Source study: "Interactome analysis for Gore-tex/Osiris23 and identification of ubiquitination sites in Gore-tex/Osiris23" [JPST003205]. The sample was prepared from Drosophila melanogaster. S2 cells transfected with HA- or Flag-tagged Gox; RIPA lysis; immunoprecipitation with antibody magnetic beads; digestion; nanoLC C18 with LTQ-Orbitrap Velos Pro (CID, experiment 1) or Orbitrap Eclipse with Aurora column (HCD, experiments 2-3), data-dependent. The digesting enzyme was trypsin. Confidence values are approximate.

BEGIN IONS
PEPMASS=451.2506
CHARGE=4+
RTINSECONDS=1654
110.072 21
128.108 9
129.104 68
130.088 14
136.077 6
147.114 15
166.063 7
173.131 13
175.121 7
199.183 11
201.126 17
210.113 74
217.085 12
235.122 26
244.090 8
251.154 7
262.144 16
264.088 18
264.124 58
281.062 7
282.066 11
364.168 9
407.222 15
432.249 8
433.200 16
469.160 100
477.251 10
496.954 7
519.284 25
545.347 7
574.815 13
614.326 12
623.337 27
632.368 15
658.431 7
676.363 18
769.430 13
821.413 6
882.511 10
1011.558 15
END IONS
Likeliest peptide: VTDLKPHEIHISGLDK, probability 99%
PTMs: none
Elemental formula: C80H132N22O25
Share of listed intensity explained: 41%
Cleavages seen: 11 of 15
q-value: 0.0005
Protein's organism: Drosophila melanogaster
Stretches of unproven order: V1-T2, D3-K5, G13-L14
Ions assigned: 110.072 H immonium, 129.104 y1-H2O, 130.088 y1-NH3, 147.114 y1, 173.131 a2, 201.126 b2, 262.144 y2, 364.168 internal PHE, 432.249 y4, 477.251 internal PHEI, 519.284 y5, 574.815 y10²⁺, 623.337 y11²⁺, 632.368 y6, 769.430 y7, 882.511 y8, 1011.558 y9